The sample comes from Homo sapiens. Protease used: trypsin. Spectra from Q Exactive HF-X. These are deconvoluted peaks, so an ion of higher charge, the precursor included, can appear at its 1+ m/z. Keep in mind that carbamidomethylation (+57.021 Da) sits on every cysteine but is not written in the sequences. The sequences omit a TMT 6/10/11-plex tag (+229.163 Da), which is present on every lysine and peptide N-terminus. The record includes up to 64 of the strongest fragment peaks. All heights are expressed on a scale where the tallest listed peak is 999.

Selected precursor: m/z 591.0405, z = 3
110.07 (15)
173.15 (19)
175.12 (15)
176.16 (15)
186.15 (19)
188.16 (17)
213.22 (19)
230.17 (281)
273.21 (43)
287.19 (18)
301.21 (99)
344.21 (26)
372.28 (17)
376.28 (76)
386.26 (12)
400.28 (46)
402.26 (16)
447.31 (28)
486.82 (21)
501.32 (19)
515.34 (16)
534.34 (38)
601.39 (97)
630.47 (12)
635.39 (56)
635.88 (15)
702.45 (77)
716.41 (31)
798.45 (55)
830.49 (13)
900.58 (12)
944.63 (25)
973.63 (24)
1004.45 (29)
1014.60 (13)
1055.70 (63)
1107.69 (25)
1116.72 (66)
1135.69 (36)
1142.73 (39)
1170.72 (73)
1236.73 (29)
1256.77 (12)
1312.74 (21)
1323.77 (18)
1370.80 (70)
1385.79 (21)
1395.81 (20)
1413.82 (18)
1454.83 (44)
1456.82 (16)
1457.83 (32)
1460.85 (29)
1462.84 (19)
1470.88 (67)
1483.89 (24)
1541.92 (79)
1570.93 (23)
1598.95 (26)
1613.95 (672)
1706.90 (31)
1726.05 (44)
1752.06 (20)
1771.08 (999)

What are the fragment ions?
y1 = 376.28, y3 = 601.39, y5 = 1055.70, y7 = 1256.77, b1 = 301.21, b2 = 402.26, b3 = 515.34, b5 = 716.41, b7 = 1170.72, a1 = 273.21, a7 = 1142.73, tag ion = 230.17

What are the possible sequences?
ATLSNPKPQK
Certainty: secure

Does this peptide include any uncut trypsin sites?
No, none.

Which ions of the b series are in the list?
b1, b2, b3, b5 and b7.